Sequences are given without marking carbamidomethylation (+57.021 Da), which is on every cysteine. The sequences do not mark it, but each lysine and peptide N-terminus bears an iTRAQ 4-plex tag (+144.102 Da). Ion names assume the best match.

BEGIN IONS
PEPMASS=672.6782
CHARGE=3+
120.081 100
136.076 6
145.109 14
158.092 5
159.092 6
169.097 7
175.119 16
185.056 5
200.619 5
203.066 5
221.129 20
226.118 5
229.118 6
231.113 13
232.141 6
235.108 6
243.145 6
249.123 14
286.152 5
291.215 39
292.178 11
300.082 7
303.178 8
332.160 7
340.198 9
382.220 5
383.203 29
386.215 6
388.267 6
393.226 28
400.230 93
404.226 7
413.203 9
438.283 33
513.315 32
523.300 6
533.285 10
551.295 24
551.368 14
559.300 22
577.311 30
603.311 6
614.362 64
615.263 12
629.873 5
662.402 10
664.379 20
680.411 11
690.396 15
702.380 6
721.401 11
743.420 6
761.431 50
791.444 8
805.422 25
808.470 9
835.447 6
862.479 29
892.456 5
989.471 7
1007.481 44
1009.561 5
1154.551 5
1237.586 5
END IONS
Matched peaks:
- 175.119: y(1)
- 232.141: y(2)
- 303.178: y(3)
- 400.230: y(4)
- 200.619: y(4)++
- 513.315: y(5)
- 614.362: y(6)
- 761.431: y(7)
- 862.479: y(8)
- 292.178: b(1)
- 393.226: b(2)
- 577.311: b(4)
- 690.396: b(5)
- 805.422: b(6)
- 892.456: b(7)
- 1007.481: b(8)
- 1154.551: b(9)
- 158.092: y(1)-NH3
- 286.152: y(3)-NH3
- 382.220: y(4)-H2O
- 383.203: y(4)-NH3
- 743.420: y(7)-H2O
- 559.300: b(4)-H2O
- 989.471: b(8)-H2O
- 1237.586: b(10)-H2O
- 662.402: a(5)
- 169.097: internal PA
- 185.056: internal DS-H2O
- 203.066: internal DS
- 221.129: internal FT-CO
- 226.118: internal PAG
- 229.118: internal LD
- 231.113: internal FT-H2O
- 249.123: internal FT
- 413.203: internal PSLD
- 615.263: internal PSLDSD
- 120.081: immonium F
- 145.109: cleaved tag
Putative peptide: FTPSLDSDFTFTLPAGR
Match confidence: 99%
Modified residues: only the fixed ones
Monoisotopic mass: 2015.0122 Da
Error: +0.3 ppm
Matched intensity: 73%
Bonds covered: 15 of 16
Source protein: Transmembrane emp24 domain-containing protein 5 (Tmed5, Q9CXE7)
Species: Mus musculus
Specificity: one end was not made by the enzyme
Order taken from the database: P3-S4

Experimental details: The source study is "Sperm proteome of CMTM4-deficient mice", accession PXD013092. Origin (species): Mus musculus. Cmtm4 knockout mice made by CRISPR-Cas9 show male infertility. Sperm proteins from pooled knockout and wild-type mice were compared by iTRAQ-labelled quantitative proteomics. Conditions of this sample: material: sperm; itraq mix: Cmtm4 knockout and wild type. Protease used: trypsin. Instrument for these spectra: Q Exactive.